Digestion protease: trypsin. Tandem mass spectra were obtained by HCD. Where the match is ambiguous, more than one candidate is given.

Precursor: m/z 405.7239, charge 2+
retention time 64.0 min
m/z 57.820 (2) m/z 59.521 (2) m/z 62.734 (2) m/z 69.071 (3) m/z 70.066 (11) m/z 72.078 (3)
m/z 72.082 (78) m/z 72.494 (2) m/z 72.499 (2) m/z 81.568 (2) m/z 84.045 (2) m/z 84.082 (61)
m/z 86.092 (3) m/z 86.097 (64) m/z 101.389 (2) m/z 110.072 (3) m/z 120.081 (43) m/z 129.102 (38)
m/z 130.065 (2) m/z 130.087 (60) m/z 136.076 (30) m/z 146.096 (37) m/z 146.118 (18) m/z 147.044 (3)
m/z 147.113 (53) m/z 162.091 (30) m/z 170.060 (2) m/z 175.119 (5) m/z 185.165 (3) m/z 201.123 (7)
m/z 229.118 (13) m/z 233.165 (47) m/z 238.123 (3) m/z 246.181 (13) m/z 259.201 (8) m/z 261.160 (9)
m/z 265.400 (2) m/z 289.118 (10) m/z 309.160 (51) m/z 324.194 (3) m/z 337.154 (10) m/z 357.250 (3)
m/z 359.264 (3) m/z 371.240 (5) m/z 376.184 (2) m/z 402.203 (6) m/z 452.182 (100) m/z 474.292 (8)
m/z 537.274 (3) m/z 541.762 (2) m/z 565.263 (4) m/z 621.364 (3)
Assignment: YNSSLVK 80%
Neutral mass: 809.433 Da
Ion assignments: y1 at 147.11, y2 at 246.18, y3 at 359.26, y6++ at 324.19, b4 at 452.18, b5 at 565.26, y1-H2O at 129.10, y1-NH3 at 130.09, a3 at 337.15, int(SL) at 201.12, imm V at 72.08, imm K-NH3 at 84.08, imm L/I at 86.10, imm Y at 136.08